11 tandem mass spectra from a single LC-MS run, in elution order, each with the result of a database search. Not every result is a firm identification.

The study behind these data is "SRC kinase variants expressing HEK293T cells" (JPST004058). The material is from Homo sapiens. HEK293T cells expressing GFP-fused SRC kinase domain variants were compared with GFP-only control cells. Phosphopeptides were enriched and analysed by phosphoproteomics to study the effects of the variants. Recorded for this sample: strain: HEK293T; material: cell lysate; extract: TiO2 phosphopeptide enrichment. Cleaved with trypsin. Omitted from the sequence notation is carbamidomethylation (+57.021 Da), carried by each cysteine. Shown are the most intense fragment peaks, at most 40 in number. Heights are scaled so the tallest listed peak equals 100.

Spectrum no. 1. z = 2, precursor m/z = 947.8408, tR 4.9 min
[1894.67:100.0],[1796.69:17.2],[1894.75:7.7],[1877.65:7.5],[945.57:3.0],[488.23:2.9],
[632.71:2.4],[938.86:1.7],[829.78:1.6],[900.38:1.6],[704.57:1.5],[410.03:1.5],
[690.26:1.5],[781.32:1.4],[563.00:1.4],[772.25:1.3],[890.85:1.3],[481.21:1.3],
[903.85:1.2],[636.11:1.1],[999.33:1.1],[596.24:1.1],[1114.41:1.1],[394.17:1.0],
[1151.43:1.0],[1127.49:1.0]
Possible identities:
* RDTDSDT(ph)QDANDSSCK, probability 0.70
* RDTDS(ph)DTQDANDSSCK, probability 0.15
* RDT(ph)DSDTQDANDSSCK, probability 0.05
Peak labels (top candidate):
y3	394.17
y4	481.21
y5	596.24
b6	690.26
y7	781.32
b8	999.33
p	1894.67

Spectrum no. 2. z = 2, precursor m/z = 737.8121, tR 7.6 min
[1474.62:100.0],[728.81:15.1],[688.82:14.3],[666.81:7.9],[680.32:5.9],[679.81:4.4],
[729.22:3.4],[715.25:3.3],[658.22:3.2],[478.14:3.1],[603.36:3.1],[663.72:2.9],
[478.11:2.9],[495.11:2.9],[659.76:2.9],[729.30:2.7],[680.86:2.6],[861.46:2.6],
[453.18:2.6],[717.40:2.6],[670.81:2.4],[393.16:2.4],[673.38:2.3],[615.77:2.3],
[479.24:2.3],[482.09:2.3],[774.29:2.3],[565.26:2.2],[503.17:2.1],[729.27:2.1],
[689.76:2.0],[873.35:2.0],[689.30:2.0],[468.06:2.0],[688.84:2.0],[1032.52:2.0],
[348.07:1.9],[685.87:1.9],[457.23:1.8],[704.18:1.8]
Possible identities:
* EESTS(ph)SGNVSNRK, probability 0.40
* EEST(ph)SSGNVSNRK, probability 0.30
* EES(ph)TSSGNVSNRK, probability 0.25
Peak labels (top candidate):
y10(2+)	565.26
y5	603.36
b12-98(2+)	615.77
p-98(2+)	688.82
y6	717.40
p-18(2+)	728.81
p-17(2+)	729.30
b8-98	774.29
y8	861.46
b9-98	873.35
p	1474.62

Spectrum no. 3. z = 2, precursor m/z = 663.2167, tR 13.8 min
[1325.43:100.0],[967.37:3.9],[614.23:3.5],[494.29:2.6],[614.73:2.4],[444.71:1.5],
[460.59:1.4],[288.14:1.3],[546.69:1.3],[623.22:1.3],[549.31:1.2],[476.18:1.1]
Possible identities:
* Y(ph)DDY(ph)DRYR, probability 0.85
Peak labels:
y3	494.29
p-98(2+)	614.23
y6	967.37
p	1325.43

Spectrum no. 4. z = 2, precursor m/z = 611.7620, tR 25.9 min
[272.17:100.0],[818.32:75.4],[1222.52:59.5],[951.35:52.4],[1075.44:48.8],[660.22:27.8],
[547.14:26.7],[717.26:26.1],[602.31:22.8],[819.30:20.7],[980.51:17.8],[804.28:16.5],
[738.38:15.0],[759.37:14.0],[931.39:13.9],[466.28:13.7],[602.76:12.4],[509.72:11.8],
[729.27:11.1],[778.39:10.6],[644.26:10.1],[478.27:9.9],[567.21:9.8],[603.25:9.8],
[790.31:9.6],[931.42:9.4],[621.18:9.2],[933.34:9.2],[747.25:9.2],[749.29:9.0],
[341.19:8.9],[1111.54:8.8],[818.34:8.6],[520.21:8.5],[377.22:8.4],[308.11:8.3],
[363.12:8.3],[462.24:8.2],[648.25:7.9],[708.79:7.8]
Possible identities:
* FGSLTY(ph)SDPR, probability 0.99
Peak labels:
y2	272.17
y8(2+)	509.72
internal TY(ph)SD	547.14
p-18(2+)	602.76
p-17(2+)	603.25
y5	717.26
b6	749.29
y6	818.32
y7	931.39
b8-18	933.34
b8	951.35
y9	1075.44
p	1222.52

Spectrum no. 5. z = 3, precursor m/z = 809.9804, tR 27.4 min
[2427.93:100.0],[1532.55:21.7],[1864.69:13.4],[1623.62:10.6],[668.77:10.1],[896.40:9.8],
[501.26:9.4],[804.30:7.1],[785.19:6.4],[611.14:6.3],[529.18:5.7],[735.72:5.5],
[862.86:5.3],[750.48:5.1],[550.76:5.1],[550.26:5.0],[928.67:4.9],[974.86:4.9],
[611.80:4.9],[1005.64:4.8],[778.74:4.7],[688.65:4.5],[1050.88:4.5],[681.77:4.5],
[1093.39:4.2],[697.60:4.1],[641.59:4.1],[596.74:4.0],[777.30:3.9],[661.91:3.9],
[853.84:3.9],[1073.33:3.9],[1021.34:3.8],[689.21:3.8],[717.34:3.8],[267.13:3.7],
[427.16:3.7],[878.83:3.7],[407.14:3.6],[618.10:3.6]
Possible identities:
* DTHKPGEMPY(ph)VCQVCQY(ph)R, probability 0.60
Peak labels:
y3-17	529.18
y8(2+)	596.74
y4-17	689.21
p-17(3+)	804.30
b8	896.40
y7	1093.39
y10	1532.55
b13	1623.62
b15-18	1864.69
p	2427.93

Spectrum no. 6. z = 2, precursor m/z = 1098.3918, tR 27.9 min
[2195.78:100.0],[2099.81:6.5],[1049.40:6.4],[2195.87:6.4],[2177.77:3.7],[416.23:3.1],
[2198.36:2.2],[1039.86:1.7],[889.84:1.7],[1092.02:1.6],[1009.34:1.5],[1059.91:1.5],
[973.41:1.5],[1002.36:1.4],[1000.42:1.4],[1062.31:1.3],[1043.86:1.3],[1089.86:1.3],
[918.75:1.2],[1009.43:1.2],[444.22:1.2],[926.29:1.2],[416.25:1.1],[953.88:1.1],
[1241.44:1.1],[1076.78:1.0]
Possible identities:
* CEERS(ph)PSFGEDY(ph)YGPSR, probability 0.20
* CEERS(ph)PSFGEDYY(ph)GPSR, probability 0.15
* CEERS(ph)PS(ph)FGEDYYGPSR, probability 0.10
Peak labels (top candidate):
y4	416.23
b7	926.29
p-98(2+)	1049.40
p-17(2+)	1089.86
b10-18	1241.44
p	2195.78

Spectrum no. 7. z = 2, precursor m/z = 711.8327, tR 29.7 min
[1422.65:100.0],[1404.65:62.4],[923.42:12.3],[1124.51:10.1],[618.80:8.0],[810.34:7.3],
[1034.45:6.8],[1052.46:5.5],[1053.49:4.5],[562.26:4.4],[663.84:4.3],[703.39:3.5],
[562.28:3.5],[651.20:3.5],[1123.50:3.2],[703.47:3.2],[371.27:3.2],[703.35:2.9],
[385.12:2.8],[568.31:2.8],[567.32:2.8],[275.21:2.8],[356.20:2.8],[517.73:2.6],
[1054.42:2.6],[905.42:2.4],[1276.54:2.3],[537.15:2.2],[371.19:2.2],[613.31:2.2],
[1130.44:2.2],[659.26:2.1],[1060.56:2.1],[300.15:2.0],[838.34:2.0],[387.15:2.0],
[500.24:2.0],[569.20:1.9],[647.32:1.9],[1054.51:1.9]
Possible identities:
* EGLAELY(ph)EYKK, probability 0.98
Peak labels:
y2	275.21
b3	300.15
b4	371.19
b5	500.24
y7-18(2+)	517.73
y8(2+)	562.26
y4	567.32
b6	613.31
y9(2+)	618.80
y10(2+)	647.32
y5	810.34
b7-18	838.34
y6-18	905.42
y6	923.42
y7-18	1034.45
y7	1052.46
y8	1123.50
b9-18	1130.44
b10	1276.54
p	1422.65

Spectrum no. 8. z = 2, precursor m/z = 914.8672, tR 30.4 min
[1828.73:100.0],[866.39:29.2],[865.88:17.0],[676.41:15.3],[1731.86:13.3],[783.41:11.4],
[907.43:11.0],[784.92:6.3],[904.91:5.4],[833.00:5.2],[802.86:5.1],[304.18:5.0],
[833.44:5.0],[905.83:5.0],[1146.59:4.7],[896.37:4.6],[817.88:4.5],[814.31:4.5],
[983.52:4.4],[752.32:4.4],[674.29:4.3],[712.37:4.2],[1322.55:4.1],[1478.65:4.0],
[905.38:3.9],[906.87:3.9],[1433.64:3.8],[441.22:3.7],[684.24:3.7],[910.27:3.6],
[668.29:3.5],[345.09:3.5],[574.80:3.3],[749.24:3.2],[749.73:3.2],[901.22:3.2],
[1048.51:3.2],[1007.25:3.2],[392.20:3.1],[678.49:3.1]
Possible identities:
* GS(ph)QSY(ph)YTVAHAISER, probability 0.60
* GS(ph)QS(ph)YYTVAHAISER, probability 0.15
* GSQS(ph)Y(ph)YTVAHAISER, probability 0.05
* GS(ph)QSYY(ph)TVAHAISER, probability 0.05
Peak labels (top candidate):
y6	712.37
y7	783.41
y13(2+)	802.86
p-98(2+)	865.88
y9	983.52
y10	1146.59
p	1828.73

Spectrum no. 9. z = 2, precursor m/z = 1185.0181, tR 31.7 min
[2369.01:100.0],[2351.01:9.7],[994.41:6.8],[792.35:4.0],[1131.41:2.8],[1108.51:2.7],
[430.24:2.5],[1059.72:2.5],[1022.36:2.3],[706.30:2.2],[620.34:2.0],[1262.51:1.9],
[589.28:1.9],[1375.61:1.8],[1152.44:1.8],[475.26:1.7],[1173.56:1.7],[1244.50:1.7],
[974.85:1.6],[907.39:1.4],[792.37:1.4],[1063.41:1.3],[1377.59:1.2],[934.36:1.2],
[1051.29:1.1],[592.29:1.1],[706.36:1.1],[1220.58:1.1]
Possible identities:
* TTATVDTY(ph)ESLLSDSNSNQSR, probability 0.85
Peak labels:
b6	589.28
y7	792.37
y8	907.39
y9	994.41
b10-18	1131.41
y11	1220.58
b11-18	1244.50
b11	1262.51
b12	1375.61
p	2369.01

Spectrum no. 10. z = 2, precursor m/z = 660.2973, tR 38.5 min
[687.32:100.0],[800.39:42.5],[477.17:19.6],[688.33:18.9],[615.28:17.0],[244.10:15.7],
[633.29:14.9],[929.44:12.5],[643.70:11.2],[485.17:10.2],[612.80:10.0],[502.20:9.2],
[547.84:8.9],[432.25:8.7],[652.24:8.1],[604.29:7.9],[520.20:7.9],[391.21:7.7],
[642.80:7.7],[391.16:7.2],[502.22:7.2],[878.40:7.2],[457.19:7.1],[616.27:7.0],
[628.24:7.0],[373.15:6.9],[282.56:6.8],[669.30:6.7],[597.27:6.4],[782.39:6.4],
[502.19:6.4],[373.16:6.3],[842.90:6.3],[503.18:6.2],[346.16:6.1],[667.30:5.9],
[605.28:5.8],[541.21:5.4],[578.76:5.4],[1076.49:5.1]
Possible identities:
* ENFEIPIY(ph)SK, probability 0.99
Peak labels:
b2	244.10
b3-18	373.15
b3	391.16
y3	477.17
b4-18	502.19
b4-17	503.18
b4	520.20
internal PIY(ph)S	541.21
b5-18	615.28
b5-17	616.27
b5	633.29
y5-18	669.30
y5	687.32
y6-18	782.39
y6	800.39
y7	929.44
y8	1076.49

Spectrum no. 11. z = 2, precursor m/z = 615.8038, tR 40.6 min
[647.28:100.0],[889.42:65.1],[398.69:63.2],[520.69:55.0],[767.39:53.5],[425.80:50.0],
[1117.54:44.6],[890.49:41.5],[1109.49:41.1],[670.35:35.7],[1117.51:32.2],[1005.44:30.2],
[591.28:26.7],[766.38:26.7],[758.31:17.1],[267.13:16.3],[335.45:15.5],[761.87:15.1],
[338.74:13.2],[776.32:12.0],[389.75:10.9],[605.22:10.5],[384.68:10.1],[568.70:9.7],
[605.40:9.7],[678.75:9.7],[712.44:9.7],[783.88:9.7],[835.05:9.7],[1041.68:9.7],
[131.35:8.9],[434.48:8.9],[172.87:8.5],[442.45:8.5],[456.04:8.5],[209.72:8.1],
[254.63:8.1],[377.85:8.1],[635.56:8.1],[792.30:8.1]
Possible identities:
* LLDIEGLY(ph)SK, probability 0.90
Peak labels:
y5	647.28
y6-18	758.31
y6	776.32
y7	889.42
y9	1117.51